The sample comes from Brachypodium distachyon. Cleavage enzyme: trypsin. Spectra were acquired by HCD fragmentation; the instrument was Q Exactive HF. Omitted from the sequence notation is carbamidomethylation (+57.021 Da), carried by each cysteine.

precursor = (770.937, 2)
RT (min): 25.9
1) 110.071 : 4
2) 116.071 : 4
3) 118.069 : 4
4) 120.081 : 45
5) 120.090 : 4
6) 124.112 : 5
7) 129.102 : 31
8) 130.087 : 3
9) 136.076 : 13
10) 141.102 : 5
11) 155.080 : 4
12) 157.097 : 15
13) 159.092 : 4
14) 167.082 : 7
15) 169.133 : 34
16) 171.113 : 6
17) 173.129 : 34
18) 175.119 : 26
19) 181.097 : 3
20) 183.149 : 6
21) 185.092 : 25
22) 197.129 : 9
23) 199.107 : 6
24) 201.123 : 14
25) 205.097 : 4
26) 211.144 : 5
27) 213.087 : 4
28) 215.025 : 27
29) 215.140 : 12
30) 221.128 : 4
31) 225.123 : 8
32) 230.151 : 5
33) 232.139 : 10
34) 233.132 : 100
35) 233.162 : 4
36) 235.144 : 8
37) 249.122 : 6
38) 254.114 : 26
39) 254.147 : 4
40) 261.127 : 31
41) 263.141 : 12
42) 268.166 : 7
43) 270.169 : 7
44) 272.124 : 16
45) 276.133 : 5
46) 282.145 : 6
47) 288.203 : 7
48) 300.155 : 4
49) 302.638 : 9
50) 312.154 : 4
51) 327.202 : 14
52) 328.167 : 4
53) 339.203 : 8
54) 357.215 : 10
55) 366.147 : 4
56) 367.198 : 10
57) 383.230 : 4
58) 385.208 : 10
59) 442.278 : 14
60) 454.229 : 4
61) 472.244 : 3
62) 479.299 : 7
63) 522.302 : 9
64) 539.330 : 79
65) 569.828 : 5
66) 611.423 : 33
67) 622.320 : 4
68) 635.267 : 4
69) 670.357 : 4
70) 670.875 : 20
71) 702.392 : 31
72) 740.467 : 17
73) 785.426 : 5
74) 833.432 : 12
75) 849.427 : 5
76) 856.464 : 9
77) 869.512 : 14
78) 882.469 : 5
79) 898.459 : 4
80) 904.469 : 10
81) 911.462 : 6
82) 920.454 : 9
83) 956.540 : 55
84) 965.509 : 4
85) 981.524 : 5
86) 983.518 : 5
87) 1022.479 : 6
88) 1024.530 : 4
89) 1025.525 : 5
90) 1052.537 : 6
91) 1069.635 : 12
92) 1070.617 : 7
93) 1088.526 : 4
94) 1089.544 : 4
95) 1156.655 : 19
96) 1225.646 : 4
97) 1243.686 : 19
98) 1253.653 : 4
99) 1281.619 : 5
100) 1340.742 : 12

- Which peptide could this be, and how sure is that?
  SLPSSLSEEPLLIR
Confidence: 99%

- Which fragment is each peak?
    173.129 a2
  175.119 y1
  201.123 b2
  254.114 int PSS-H2O
  272.124 int PSS
  288.203 y2
  357.215 a4
  367.198 b4-H2O
  385.208 b4
  454.229 b5-H2O
  472.244 b5
  569.828 y10-H2O²⁺
  611.423 y5
  670.875 y12²⁺
  740.467 y6
  869.512 y7
  956.540 y8
  1069.635 y9
  1156.655 y10
  1243.686 y11
  1253.653 b12
  1340.742 y12

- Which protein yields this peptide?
  Uroporphyrinogen decarboxylase (LOC100835226, A0A0Q3KCU5), residues 36 to 49.

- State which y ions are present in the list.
  y1, y2, y5, y6, y7, y8, y9, y10, y11 and y12.

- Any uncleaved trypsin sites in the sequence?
  None present.

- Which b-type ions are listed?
  b2, b4, b5 and b12.